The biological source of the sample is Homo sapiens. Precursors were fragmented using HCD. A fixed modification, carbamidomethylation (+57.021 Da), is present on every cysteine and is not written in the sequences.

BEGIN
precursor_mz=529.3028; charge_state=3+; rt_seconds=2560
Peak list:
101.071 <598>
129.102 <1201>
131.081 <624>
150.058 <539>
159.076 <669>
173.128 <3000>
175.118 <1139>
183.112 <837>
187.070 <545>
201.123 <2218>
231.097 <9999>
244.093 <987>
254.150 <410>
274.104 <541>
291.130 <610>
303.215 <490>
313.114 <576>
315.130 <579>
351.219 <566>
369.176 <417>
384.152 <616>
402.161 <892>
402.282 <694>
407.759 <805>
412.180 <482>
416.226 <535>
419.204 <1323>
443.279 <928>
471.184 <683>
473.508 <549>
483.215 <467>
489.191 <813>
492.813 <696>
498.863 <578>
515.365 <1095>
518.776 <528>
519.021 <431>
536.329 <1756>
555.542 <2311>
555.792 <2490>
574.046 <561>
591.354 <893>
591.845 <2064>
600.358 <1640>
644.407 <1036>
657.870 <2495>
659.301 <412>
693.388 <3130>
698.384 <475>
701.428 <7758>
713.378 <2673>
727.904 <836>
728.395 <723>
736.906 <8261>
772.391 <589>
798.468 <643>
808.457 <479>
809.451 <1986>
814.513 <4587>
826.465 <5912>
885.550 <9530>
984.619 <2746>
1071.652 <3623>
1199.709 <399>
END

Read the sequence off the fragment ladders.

The precursor sits at m/z 529.3028 with charge 3+, so the neutral mass is 1584.887 Da.

y series | from C-terminus | start H2O + H+ (19.018):
y1 175.118: +156.100 = R
y2 303.215: +128.097 = K
y3 402.282: +99.067 = V
y4 515.365: +113.083 = L/I
y5 644.407: +129.042 = E
y6 701.428: +57.021 = G
y7 814.513: +113.085 = L/I
y8 885.550: +71.037 = A
y9 984.619: +99.069 = V
y10 1071.652: +87.033 = S
y11 1199.709: +128.057 = Q
Whole peptide (MH+) minus the last y ion: 386.18 = a stretch of undetermined residues

From these steps alone: {386.18}QSVALGELVKR. I and L are not distinguished.

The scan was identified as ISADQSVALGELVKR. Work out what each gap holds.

Gap 386.18 -> ISAD (386.180)
Total: 1584.884 Da calculated, 1584.887 Da from the precursor.

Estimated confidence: 0.99
Explained peaks: 885.550 (y8); 736.906 (y14²⁺); 701.428 (y6); 814.513 (y7); 1071.652 (y10); 693.388 (y13²⁺); 173.128 (a2); 984.619 (y9); 657.870 (y12²⁺); 201.123 (b2); 591.845 (y11-NH3²⁺); 536.329 (y10²⁺); 600.358 (y11²⁺); 175.118 (y1); 515.365 (y4); 644.407 (y5); 244.093 (int DQ); 443.279 (y8²⁺); 591.354 (y11-H2O²⁺); 402.161 (int SADQ); 183.112 (b2-H2O); 727.904 (y14-H2O²⁺); 407.759 (y7²⁺); 728.395 (y14-NH3²⁺); 492.813 (y9²⁺); 402.282 (y3); 159.076 (int SA); 131.081 (int SA-CO); 101.071 (immonium Q); 315.130 (int ADQ); 351.219 (y6²⁺); 187.070 (int AD); 274.104 (int SAD); 303.215 (y2); 369.176 (b4-H2O); 254.150 (b3-H2O); 1199.709 (y11)